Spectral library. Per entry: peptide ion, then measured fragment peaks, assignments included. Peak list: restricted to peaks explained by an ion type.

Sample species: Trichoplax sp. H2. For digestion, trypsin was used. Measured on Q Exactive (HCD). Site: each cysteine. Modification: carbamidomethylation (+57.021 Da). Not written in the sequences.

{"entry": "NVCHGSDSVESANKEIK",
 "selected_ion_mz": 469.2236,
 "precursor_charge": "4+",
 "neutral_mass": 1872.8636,
 "mz": [129.102, 130.086, 141.066, 147.113, 159.076, 159.112, 169.097, 186.124, 187.107, 197.092, 214.118, 243.146, 260.197, 298.097, 351.711, 355.118, 371.230, 372.189, 389.243, 395.228, 450.742, 459.747, 500.915, 509.282, 517.332, 552.799, 554.260, 631.377, 702.415, 750.865, 753.259, 789.450, 900.476, 918.487],
 "intensity": [64, 52, 8, 55, 23, 35, 29, 100, 8, 14, 17, 8, 77, 30, 8, 5, 7, 5, 5, 36, 62, 53, 5, 23, 8, 24, 22, 8, 24, 6, 7, 52, 6, 39],
 "ann": ["y1-H2O", "y1-NH3", "internal-SA-H2O", "y1", "internal-SA", "internal-SV-CO", "internal-SV-H2O", "a2", "internal-SV", "b2-NH3", "b2", "internal-NK", "y2", "internal-CH", "y6 2+", "internal-CHG", "y3-H2O", "internal-NKE", "y3", "y7 2+", "y8-H2O 2+", "y8 2+", "y14 3+", "y9 2+", "y4", "y10 2+", "y15 3+", "y5", "y6", "y14 2+", "b7-NH3", "y7", "y8-H2O", "y8"]}
Assignment confidence: firm, 99%

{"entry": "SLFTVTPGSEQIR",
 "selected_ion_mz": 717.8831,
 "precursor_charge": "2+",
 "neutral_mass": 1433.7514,
 "mz": [101.071, 120.081, 173.128, 175.118, 183.113, 201.123, 221.128, 231.113, 242.150, 249.123, 284.159, 288.203, 302.172, 330.179, 348.191, 393.709, 416.260, 431.228, 444.232, 449.238, 530.298, 631.344, 632.338, 649.358, 689.351, 769.375, 786.408, 869.438, 887.456, 986.527, 1087.572, 1234.638],
 "intensity": [6, 57, 39, 8, 3, 51, 7, 17, 6, 17, 6, 7, 6, 11, 16, 11, 7, 35, 8, 22, 12, 3, 2, 2, 10, 2, 100, 2, 75, 27, 26, 6],
 "ann": ["Imm-Q", "Imm-F", "a2", "y1", "b2-H2O", "b2", "internal-FT-CO", "internal-FT-H2O", "internal-QI", "internal-FT", "internal-TVT-H2O", "y2", "internal-TVT", "b3-H2O", "b3", "y7 2+", "y3", "b4-H2O", "y8 2+", "b4", "b5-H2O", "b6-H2O", "y5", "b6", "y6", "y7-NH3", "y7", "y8-H2O", "y8", "y9", "y10", "y11"]}
Assignment confidence: firm, 99%

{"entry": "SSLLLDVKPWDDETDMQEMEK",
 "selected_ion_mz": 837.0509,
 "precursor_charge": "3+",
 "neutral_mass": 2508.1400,
 "mz": [175.070, 270.143, 288.154, 342.201, 373.241, 383.226, 401.237, 407.193, 536.235, 795.328, 827.318, 891.366, 910.353, 940.905, 998.409, 1011.408, 1054.952, 1111.499, 1370.511, 1653.632],
 "intensity": [10, 100, 49, 21, 9, 9, 20, 10, 9, 16, 21, 20, 11, 16, 12, 10, 17, 9, 8, 54],
 "ann": ["b2", "b3-H2O", "b3", "internal-LLD", "a4", "b4-H2O", "b4", "y3", "y4", "y6", "y13 2+", "y14 2+", "y7", "y15 2+", "y16 2+", "y8", "y17 2+", "y18 2+", "y11", "y13"]}
Assignment confidence: firm, 99%

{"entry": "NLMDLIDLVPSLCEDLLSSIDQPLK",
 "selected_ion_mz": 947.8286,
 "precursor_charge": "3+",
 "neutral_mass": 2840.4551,
 "mz": [130.086, 147.113, 200.139, 228.133, 342.200, 357.249, 468.283, 474.200, 485.306, 587.281, 600.332, 702.276, 800.452, 815.384, 887.480, 1000.565, 1027.540, 1517.754],
 "intensity": [19, 38, 22, 21, 13, 100, 18, 17, 12, 13, 15, 61, 36, 12, 89, 42, 16, 13],
 "ann": ["y1-NH3", "y1", "a2", "b2", "internal-DLI", "y3", "y4-NH3", "b4", "y4", "b5", "y5", "internal-PSLCED", "y7", "b7", "y8", "y9", "b9", "y13"]}
Assignment confidence: firm, 99%

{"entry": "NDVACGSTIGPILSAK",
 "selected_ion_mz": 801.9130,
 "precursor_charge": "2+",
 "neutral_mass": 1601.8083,
 "mz": [129.103, 130.086, 133.043, 147.113, 171.112, 187.108, 202.082, 212.067, 213.051, 215.103, 218.060, 218.150, 230.077, 232.075, 268.166, 286.141, 301.149, 305.089, 305.182, 311.134, 312.118, 324.227, 329.146, 382.170, 383.157, 400.183, 418.265, 532.218, 560.217, 628.404, 685.425, 798.507, 899.563, 986.590, 1043.615, 1186.613, 1203.645, 1274.679],
 "intensity": [9, 5, 6, 12, 3, 2, 19, 6, 2, 2, 2, 10, 94, 4, 3, 2, 12, 2, 23, 7, 8, 2, 100, 2, 4, 18, 15, 2, 4, 16, 54, 17, 11, 9, 23, 4, 25, 31],
 "ann": ["y1-H2O", "y1-NH3", "Imm-C(cam)", "y1", "internal-VA", "internal-DV-CO", "a2", "b2-H2O", "b2-NH3", "internal-DV", "internal-CG", "y2", "b2", "internal-AC", "internal-IGP", "internal-DVA", "a3", "internal-CGS", "y3", "b3-H2O", "b3-NH3", "internal-PIL", "b3", "b4-H2O", "b4-NH3", "b4", "y4", "a5", "b5", "y6", "y7", "y8", "y9", "y10", "y11", "y12-NH3", "y12", "y13"]}
Assignment confidence: firm, 99%